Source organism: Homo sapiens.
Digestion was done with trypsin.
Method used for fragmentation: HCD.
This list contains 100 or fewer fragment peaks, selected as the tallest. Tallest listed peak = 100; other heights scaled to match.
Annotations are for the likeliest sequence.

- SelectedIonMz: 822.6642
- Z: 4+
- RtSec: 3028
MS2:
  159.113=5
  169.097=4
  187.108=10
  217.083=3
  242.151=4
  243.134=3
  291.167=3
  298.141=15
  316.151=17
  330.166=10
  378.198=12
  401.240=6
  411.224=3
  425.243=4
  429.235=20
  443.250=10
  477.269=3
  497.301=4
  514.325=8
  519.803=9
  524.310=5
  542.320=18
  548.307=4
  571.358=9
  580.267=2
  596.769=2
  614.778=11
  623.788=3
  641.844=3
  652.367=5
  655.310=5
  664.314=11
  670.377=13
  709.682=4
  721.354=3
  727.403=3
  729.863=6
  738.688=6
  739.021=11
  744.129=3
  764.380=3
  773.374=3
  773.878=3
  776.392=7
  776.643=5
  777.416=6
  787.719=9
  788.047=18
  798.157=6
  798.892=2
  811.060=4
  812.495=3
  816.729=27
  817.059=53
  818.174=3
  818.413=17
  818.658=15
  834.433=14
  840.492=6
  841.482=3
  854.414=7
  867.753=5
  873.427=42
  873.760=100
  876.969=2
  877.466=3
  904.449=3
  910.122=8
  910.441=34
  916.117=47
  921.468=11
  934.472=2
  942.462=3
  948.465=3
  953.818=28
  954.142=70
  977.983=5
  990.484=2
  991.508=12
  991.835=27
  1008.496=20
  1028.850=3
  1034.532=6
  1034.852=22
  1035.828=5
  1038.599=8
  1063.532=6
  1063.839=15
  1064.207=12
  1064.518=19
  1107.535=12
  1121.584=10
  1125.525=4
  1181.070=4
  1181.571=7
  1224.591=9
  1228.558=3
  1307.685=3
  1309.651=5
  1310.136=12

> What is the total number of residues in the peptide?
The peptide has 30 residues.

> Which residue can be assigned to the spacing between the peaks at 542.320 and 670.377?
A difference of 128.057 is observed; it matches glutamine (Q), residue mass 128.059.

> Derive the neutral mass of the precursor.
Computed: 3286.628 Da. Method: (m/z − 1.00728) × 4.

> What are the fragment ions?
ion	m/z
a2	159.11
b2-H2O	169.10
b2	187.11
b3-H2O	298.14
b3	316.15
int(SEL)	330.17
a4	401.24
b4-H2O	411.22
b4	429.24
int(SELL)	443.25
a5	514.33
y9++	519.80
b5-H2O	524.31
b5	542.32
y5	571.36
b6-H2O	652.37
b6	670.38
y19+++	709.68
b7	727.40
y20+++	738.69
y20+++ iso1	739.02
y21+++	787.72
y21+++ iso1	788.05
y7	812.50
y22+++	816.73
y22+++ iso1	817.06
p-H2O++++	818.17
p-NH3++++	818.41
p-NH3++++ iso1	818.66
b8	840.49
y23+++	854.41
y24+++	873.43
y24+++ iso1	873.76
y15++	876.97
y15++ iso1	877.47
y25+++	916.12
y16++	934.47
y26+++	953.82
y17++	977.98
y27+++	991.51
y27+++ iso1	991.84
y28+++	1034.53
y9	1038.60
y29+++	1063.53
y20++	1107.54
b21++	1125.53
y21++	1181.07
y21++ iso1	1181.57
y22++	1224.59
y24++	1309.65

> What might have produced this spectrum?
VSELLQGLSFSGDSDVEKDNEPEIQPAQKK, probability 99%

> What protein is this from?
PiggyBac transposable element-derived protein 1 (PGBD1, Q96JS3), residues 350 to 379.